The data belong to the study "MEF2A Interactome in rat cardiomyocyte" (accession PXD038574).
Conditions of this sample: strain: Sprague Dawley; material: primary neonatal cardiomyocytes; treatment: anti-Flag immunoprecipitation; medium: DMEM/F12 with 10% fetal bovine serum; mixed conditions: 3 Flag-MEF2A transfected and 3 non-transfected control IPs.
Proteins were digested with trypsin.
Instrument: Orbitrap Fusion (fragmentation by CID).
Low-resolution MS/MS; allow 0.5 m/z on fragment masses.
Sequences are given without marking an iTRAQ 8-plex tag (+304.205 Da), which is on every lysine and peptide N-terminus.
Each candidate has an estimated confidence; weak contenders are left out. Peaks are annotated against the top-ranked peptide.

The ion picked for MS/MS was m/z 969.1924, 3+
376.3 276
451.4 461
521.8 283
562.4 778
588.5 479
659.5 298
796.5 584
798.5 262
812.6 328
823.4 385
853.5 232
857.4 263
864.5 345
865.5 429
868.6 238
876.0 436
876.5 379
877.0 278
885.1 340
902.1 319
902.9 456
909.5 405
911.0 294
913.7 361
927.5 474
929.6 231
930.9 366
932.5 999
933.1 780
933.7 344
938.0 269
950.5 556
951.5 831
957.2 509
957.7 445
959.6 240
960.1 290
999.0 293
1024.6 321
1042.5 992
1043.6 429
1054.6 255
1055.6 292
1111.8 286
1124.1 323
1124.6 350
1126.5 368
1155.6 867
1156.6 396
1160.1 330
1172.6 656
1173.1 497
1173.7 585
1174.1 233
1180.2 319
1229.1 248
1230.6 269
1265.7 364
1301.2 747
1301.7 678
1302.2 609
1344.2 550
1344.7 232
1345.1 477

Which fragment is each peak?
b1+ 376.3, y1+ 451.4, b7++ 521.8, b3+ 562.4, y2+ 588.5, y3+ 659.5, y4+ 796.5, b5+ 798.5, y14++ 876.0, y5+ or b6-H2O+ 909.5, b6+ 927.5, y15++ 932.5, b17++ 999.0, y6+ 1024.6, b7+ 1042.5, b7+ 13C 1043.6, y17++ 1054.6, b18++ 1055.6, y7+ 1111.8, b19++ 1124.1, b8+ 1155.6, b8+ 13C 1156.6, b20++ 1160.1, y19++ 1172.6, y20++ 1230.6, y21++ 1265.7

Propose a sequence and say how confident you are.
AADHVEDLPGALSTLSDLHAHK, probability 99%

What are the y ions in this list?
y1, y2, y3, y4, y6, y7, y14, y15, y17, y19, y20 and y21.

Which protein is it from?
Hemoglobin subunit alpha-1/2 (Hba1, P01946), residues 70 to 91; it is shared, with other genes numbering 4.

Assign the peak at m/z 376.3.
m/z 376.3: b1+, the first residue (A), charge 1+.

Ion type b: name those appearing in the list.
b1, b3, b5, b6, b7, b8, b17, b18, b19 and b20.